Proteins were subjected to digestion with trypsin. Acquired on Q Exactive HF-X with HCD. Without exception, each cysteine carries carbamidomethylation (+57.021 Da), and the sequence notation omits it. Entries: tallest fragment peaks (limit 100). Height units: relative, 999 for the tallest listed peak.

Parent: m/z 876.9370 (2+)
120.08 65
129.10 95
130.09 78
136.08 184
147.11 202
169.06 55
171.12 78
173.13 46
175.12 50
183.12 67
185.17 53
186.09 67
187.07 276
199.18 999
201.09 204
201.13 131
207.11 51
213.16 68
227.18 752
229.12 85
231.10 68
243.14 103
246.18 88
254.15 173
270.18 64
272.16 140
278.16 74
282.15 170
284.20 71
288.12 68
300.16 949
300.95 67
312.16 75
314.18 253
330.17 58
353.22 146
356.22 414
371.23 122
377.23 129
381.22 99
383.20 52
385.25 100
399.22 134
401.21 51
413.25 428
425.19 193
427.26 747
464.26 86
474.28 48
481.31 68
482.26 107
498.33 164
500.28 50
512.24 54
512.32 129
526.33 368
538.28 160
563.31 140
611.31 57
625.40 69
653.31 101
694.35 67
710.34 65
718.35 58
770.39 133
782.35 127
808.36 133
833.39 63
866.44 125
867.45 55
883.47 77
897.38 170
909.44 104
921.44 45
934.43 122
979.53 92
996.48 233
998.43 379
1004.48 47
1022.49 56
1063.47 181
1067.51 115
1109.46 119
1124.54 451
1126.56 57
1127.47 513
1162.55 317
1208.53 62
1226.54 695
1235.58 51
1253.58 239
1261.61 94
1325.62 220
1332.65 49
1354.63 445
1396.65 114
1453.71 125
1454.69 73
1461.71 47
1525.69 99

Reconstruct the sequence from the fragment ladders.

The precursor sits at m/z 876.9370 with charge 2+, so the neutral mass is 1751.859 Da.

Starting from water plus a proton (19.018), the y series reads from the C-terminus:
y1 147.11: +128.09 = K
y2 246.18: +99.07 = V
y3 377.23: +131.05 = M
y4 563.31: +186.08 = W
y5 694.35: +131.04 = M
y7 909.44: +215.09 = tentatively N + T, or Q + S, order unknown
y8 996.48: +87.04 = S
y9 1067.51: +71.03 = A
y10 1124.54: +57.03 = G
y11 1253.58: +129.04 = E
y12 1354.63: +101.05 = T
y13 1453.71: +99.08 = V
Remainder from the last y ion to MH+: 299.16 = tentatively L/I + W, order unknown

b ions in order from the N-terminus, measured from a proton (1.007):
b(n) 187.07: +186.06 = tentatively W, or A + D, or E + G, order unknown
b(n) 300.16: +113.09 = L/I
b(n) 500.28: +200.12 = tentatively L/I + S, or T + V, order unknown

Result: (186.06 Da)LVTEGAS(215.09 Da)MWMVK, incomplete where a mass is shown. L = Leu or Ile.

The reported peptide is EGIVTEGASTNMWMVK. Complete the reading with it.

- EG: calculated 186.064, observed 186.06
- TN: calculated 215.091, observed 215.09
Peptide mass: 1751.822 Da (calculated).

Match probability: 0.90
Annotation: 129.10 y1-18 | 130.09 y1-17 | 147.11 y1 | 169.06 b2-18 | 187.07 b2 | 246.18 y2 | 270.18 GIV internal | 272.16 a3 | 282.15 b3-18 | 288.12 TEG internal | 300.16 b3 | 312.16 VTE-18 internal | 330.17 VTE internal | 371.23 GIVT internal | 377.23 y3 | 381.22 b4-18 | 482.26 b5-18 | 500.28 b5 | 563.31 y4 | 611.31 b6-18 | 694.35 y5 | 718.35 y13-18(2+) | 909.44 y7 | 996.48 y8 | 1067.51 y9 | 1124.54 y10 | 1253.58 y11 | 1354.63 y12 | 1453.71 y13
Further peaks fit a co-eluting peptide: LIEAVVETDEDLM[Oxidation]MK, charge 2, m/z 876.43; its peaks: 227.18 b2 | 278.16 y2 | 356.22 b3 | 425.19 y3 | 427.26 b4 | 526.33 b5 | 538.28 y4 | 625.40 b6 | 653.31 y5 | 782.35 y6 | 897.38 y7 | 998.43 y8 | 1127.47 y9 | 1226.54 y10 | 1325.62 y11 | 1396.65 y12 | 1525.69 y13